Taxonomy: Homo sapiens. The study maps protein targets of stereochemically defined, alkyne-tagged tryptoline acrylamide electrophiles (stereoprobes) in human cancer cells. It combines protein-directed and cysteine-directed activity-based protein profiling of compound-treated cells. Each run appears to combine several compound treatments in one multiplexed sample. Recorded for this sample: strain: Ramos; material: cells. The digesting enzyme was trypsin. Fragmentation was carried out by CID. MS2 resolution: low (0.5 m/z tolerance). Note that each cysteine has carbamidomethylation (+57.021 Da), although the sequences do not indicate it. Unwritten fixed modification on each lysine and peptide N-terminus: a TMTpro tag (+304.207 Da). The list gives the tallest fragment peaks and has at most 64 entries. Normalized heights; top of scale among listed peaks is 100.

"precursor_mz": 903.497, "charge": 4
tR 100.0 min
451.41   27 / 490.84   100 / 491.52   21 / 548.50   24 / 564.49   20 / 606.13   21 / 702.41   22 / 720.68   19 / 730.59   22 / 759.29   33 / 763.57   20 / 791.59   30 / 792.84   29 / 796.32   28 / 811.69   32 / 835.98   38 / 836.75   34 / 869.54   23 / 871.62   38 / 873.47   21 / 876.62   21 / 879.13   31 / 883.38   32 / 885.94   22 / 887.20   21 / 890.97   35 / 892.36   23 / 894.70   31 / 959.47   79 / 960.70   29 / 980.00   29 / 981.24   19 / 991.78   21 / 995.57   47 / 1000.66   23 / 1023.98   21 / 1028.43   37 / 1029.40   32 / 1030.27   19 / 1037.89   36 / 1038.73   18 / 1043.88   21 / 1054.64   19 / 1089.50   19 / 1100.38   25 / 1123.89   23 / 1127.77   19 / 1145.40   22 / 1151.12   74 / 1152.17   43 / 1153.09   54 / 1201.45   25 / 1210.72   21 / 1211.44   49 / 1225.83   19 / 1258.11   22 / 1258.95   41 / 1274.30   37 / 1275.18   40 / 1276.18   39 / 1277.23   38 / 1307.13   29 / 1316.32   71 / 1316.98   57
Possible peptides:
- ERIPEAPAGPPSDFGLFLSDDDPKK (99%)
Modifications: only the fixed ones
Chemical formula: C145[13C]21H259N33[15N]6O49
Theoretical neutral mass: 3609.9500 Da
Explained intensity: 31%
Cleavages seen: 11 of 24
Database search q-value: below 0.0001
Protein match: Talin-1 (TLN1, Q9Y490)
Taxon: Homo sapiens
Measured neutral mass: 3609.959 Da
Residues whose order the peaks leave open: E1-A6, P7-G9, P11-D13, F14-F17, S19-D20
Identified fragments: y1 at 451.41, y3^2+ at 490.84, y4^2+ at 548.50, y5^2+ at 606.13, y8^2+ at 763.57, y16^3+ at 796.32, b13^2+ at 811.69, y2 at 883.38, y12^2+ at 995.57, b6 at 1000.66, b17^2+ at 1043.88, b18^2+ at 1100.38, y15^2+ at 1145.40, b20^2+ at 1201.45, y5 at 1210.72, b9 at 1225.83, b21^2+ at 1258.95, b22-H2O^2+ at 1307.13, b22^2+ at 1316.32